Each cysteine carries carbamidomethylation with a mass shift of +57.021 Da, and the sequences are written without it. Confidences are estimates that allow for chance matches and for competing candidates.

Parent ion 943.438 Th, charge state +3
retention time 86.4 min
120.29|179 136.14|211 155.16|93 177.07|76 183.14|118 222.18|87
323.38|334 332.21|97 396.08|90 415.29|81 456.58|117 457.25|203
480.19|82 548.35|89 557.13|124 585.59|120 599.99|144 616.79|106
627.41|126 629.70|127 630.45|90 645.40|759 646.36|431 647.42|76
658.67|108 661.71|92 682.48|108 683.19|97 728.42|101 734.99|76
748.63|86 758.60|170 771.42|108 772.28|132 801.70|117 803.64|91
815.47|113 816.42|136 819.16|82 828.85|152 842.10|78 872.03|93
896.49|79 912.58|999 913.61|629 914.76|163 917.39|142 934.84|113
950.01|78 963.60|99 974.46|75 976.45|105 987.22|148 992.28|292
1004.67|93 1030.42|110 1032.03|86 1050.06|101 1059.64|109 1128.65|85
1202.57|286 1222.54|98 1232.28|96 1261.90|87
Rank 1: GFYGPEDREGCEGIDSFPGLPPYLR (90%)
PTMs: only the fixed ones | Chemical formula: C127H182N32O40S | Calculated mass: 2827.2912 Da | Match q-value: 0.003 | Observed mass: 2827.292 Da | Residues the ladder does not order: G1-G4, P5-D7, R8-I14, P22-R25
Fragment assignments:
912.58	y8+
645.40	y5+
913.61	y8+ isotope
323.38	y5++
1202.57	y21++
136.14	Y immonium
120.29	F immonium
758.60	y6+
627.41	y5-H2O+
815.47	y7+
1059.64	y9+
548.35	y4+
1261.90	y11+
1032.03	y18++
1128.65	y10-H2O+
950.01	b17-H2O++
842.10	b15++
177.07	a2+

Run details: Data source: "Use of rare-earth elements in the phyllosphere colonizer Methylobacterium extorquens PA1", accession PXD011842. This sample is of Methylorubrum extorquens PA1 origin. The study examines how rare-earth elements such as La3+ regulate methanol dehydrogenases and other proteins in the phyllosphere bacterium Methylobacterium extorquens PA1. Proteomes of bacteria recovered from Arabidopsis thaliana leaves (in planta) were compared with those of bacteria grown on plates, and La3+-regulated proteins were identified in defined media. Recorded for this sample: strain: PA1; material: bacterial cells. Protease used: trypsin. Acquisition: HCD on Orbitrap Fusion. MS2 resolution: low (0.5 m/z tolerance).